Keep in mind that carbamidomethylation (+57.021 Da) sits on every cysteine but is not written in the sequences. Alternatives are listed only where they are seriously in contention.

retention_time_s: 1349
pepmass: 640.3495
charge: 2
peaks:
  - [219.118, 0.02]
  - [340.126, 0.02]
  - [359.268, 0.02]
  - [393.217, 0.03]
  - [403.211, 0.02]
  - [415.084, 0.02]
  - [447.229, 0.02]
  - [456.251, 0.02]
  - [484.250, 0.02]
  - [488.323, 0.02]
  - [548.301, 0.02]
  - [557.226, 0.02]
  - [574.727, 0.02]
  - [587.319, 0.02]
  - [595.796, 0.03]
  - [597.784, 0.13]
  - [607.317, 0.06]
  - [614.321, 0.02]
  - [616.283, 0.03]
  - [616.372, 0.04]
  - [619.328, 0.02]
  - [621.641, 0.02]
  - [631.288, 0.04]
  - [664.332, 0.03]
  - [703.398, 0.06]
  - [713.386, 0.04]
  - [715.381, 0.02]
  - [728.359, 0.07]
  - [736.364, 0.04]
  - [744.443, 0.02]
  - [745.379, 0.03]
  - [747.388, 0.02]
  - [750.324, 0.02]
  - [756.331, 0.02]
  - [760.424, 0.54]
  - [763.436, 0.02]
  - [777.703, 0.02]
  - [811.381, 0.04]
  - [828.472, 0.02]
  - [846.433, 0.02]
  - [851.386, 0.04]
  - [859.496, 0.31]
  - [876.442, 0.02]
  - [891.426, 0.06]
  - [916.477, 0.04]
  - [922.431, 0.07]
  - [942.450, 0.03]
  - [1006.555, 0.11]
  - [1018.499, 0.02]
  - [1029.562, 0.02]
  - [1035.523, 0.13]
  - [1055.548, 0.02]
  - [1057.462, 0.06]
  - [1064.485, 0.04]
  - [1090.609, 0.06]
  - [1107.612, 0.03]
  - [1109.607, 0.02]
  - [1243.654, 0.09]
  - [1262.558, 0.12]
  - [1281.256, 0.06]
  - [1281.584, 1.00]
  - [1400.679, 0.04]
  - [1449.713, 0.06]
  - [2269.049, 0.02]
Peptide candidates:
- ATTFVGSEQVLK [99%]
Mods: none
Molecular formula: C57H94N14O19
Theoretical neutral mass: 1278.6820 Da
Precursor mass error: +1.9 ppm
Explained intensity: 27%
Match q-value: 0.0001
Precursor neutral mass: 1278.684 Da
Order not shown by the fragments: A1-T2, E8-Q9, V10-K12
Fragment annotation:
m/z 359.27: y3 +VLK
m/z 616.37: y5 +EQ
m/z 703.40: y6 +S
m/z 760.42: y7 +G
m/z 859.50: y8 +V
m/z 1006.56: y9 +F
m/z 1107.61: y10 +T
m/z 664.33: b7

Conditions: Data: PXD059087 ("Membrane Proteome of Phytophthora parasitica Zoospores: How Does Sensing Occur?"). The sample originates from Phytophthora nicotianae. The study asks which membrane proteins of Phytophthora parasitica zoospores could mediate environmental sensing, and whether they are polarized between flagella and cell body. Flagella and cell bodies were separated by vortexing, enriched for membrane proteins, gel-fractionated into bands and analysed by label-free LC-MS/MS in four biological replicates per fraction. Digested with trypsin. Acquisition instrument: timsTOF Pro.